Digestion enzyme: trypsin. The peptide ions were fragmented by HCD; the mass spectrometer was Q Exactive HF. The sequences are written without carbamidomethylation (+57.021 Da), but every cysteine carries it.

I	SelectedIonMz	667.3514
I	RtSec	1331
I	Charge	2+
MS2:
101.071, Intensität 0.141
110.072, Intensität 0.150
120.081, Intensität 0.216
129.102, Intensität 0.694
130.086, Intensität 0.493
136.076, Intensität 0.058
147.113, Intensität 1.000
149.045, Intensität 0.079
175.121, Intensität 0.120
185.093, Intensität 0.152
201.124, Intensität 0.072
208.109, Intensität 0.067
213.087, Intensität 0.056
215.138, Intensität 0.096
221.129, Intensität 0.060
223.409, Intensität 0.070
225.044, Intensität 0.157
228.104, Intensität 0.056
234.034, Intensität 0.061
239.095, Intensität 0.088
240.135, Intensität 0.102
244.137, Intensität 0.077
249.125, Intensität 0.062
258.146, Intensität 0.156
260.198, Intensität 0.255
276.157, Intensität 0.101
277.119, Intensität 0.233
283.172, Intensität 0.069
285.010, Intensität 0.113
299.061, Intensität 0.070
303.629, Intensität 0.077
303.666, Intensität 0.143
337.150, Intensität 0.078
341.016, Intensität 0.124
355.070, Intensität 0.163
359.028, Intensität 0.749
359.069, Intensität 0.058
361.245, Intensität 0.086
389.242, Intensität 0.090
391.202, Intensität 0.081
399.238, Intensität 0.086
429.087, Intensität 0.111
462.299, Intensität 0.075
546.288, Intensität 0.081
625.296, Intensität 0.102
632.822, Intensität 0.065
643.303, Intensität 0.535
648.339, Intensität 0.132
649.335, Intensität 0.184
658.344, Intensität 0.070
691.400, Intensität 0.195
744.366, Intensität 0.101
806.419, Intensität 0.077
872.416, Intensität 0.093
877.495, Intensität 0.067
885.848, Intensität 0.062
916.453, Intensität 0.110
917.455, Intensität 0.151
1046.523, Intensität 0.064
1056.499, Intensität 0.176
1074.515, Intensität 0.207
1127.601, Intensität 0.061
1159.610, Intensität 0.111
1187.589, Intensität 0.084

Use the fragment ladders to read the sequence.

The uncharged mass of the precursor at m/z 667.3514 (2+) is 1332.688 Da.

Reading from the C-terminal end, the y series starts at water plus a proton (19.018):
y1 147.113: +128.095 = K
y2 260.198: +113.085 = L/I
y3 361.245: +101.047 = T
y4 462.299: +101.054 = T
y6 691.400: +229.101 = a gap that could be Q + T
y7 806.419: +115.019 = maybe D
From the last y ion up to MH+: 527.28 = a stretch of undetermined residues

b ions: N-terminus first, starting mass one proton (1.007):
b 399.238: +398.231 = a stretch of undetermined residues
b 643.303: +244.065 = a gap that could be D + E
b 744.366: +101.063 = T
b 872.416: +128.050 = Q
b 1074.515: +202.099 = maybe T + T
b 1187.589: +113.074 = L/I
What is left from the last b ion to MH+ less water: 128.10 = K

b 399.238 plus y 806.419 differs from the neutral mass plus two protons by 129.05 = E

Result: [gap 398.231]E[gap 115.019]TQTTLK, incomplete where a mass is shown. Each L may be isoleucine.

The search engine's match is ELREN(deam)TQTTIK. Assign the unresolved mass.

398.231: ELR, 398.228 by calculation
115.019: N(deam), 115.027 by calculation
Its calculated mass is 1332.689 Da, and the precursor gives 1332.688.

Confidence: near certain
What each peak is:
| m/z | ion |
|---|---|
| 147.113 | y(1) |
| 129.102 | y(1)-H2O |
| 643.303 | b(5) |
| 130.086 | y(1)-NH3 |
| 260.198 | y(2) |
| 1074.515 | b(9) |
| 691.400 | y(6) |
| 1056.499 | b(9)-H2O |
| 917.455 | y(8)-H2O |
| 101.071 | immonium Q |
| 625.296 | b(5)-H2O |
| 744.366 | b(6) |
| 215.138 | a(2) |
| 872.416 | b(7) |
| 399.238 | b(3) |
| 361.245 | y(3) |
| 1187.589 | b(10) |
| 546.288 | y(9)++ |
| 806.419 | y(7) |
| 462.299 | y(4) |
| 658.344 | p-H2O++ |